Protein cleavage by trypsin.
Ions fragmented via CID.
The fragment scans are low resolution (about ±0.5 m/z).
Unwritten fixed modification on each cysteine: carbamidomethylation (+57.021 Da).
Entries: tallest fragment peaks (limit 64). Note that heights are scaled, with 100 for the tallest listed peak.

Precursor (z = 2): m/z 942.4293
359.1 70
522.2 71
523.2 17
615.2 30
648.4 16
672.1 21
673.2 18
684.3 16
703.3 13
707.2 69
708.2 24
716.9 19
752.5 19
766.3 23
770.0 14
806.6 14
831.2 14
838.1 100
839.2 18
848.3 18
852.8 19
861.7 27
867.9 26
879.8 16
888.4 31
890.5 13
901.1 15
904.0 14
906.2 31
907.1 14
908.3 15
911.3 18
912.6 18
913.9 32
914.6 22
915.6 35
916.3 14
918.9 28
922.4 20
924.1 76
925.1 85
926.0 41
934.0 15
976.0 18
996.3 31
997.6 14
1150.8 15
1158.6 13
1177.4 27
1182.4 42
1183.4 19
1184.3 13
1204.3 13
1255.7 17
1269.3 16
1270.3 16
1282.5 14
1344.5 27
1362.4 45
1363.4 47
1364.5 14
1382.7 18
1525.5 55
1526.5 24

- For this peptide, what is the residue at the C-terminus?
  K = lysine.

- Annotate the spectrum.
  359.1	y(3)
522.2	y(4)
707.2	y(6)
838.1	y(7)
996.3	y(9)
1182.4	y(11)
1269.3	y(12)
615.2	b(6)
888.4	b(9)
1177.4	b(12)
1362.4	b(14)
1525.5	b(15)
684.3	b(7)-H2O
1344.5	b(14)-H2O
523.2	y(4) isotope
708.2	y(6) isotope
839.2	y(7) isotope
1183.4	y(11) isotope
1270.3	y(12) isotope
1363.4	b(14) isotope
1526.5	b(15) isotope

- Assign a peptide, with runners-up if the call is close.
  {"ADALMLSGESAMGQYPDK": "99%"}

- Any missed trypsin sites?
  Zero.

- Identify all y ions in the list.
  y3, y4, y6, y7, y9, y11 and y12.

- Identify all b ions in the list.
  b6, b9, b12, b14 and b15.

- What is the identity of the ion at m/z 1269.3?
  You are looking at y(12) at m/z 1269.3, which corresponds to the last 12 residues (SGESAMGQYPDK), charge 1+.